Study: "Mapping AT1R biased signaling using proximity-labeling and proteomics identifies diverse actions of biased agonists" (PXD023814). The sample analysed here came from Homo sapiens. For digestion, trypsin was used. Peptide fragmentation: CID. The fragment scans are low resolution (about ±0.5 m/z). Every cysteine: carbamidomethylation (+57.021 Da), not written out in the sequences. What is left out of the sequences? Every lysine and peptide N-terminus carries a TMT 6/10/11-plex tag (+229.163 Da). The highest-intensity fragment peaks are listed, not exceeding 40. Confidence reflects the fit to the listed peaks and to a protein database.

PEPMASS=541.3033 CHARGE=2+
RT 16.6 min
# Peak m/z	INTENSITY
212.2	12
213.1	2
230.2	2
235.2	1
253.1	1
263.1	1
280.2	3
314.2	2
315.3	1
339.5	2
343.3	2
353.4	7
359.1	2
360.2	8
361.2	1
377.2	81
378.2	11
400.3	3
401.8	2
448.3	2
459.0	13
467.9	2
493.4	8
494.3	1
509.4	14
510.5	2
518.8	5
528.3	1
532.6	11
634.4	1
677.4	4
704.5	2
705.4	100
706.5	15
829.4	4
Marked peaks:
  280.2 y2
  377.2 y3
  400.3 b2
  705.4 b5
  353.4 b5^2+
  459.0 b7^2+
  359.1 y3-H2O
  360.2 y3-NH3
  509.4 a3
  677.4 a5
  532.6 parent-H2O^2+
  361.2 y3-NH3 iso1
  378.2 y3 iso1
  706.5 b5 iso1
ID: IGHPAPNF
Estimated confidence: secure
Elemental formula: C48[13C]4H77N12[15N]O12; Monoisotopic mass: 1080.5919 Da; Mass error: +0.1 ppm; Intensity explained: 83%; Bond coverage: 4 of 7; Observed mass: 1080.592 Da; Peptide ends: one end was not made by the enzyme; Stretches of unproven order: I1-G2, H3-A5